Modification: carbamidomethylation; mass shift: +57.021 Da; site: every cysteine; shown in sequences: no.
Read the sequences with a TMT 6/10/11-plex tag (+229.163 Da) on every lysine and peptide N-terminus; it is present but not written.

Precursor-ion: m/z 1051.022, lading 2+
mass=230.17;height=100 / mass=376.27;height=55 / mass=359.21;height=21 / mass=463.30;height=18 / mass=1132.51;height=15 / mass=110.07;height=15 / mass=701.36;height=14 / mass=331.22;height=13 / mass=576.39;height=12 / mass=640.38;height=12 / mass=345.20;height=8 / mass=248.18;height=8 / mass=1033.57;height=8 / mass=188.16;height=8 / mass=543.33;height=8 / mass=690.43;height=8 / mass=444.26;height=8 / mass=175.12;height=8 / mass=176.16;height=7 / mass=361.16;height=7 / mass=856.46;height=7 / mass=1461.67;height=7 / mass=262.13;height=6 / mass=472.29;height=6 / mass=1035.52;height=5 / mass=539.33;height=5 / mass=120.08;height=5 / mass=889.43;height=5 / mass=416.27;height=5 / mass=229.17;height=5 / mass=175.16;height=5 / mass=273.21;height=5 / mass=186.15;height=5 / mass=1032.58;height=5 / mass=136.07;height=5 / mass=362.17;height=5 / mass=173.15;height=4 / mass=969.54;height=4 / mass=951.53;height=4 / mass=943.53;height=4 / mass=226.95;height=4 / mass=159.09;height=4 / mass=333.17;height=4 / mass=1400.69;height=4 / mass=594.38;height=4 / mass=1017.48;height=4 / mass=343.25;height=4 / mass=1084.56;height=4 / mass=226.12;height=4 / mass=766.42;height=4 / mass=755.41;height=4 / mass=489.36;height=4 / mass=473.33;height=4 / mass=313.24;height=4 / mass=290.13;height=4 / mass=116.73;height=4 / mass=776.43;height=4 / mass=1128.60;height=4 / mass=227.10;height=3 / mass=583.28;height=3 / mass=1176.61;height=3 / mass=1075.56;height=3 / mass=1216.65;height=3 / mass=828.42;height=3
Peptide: EIGGDGMQDITDTYK
Conf.: firm
Other candidates: none
Modified residues: only the fixed ones | Formula: C84[13C]8H147N19[15N]2O32S | Calculated mass: 2100.0451 Da | Explained intensity: 53% | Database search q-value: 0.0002 | Neutral mass: 2100.029 Da | Order taken from the database: G3-D5, G6-M7
Peak identities:
* 136.07 = immonium Y
* 230.17 = whole tag
* 331.22 = a1
* 359.21 = b1
* 376.27 = y1
* 472.29 = b2
* 539.33 = y2
* 640.38 = y3
* 701.36 = b5
* 755.41 = y4
* 856.46 = y5
* 889.43 = b7
* 951.53 = y6-H2O
* 969.54 = y6
* 1017.48 = b8
* 1084.56 = y7
* 1132.51 = b9
* 1400.69 = y10
* 1461.67 = b12

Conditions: Enzymatic digestion was performed using trypsin. Fragmented by HCD.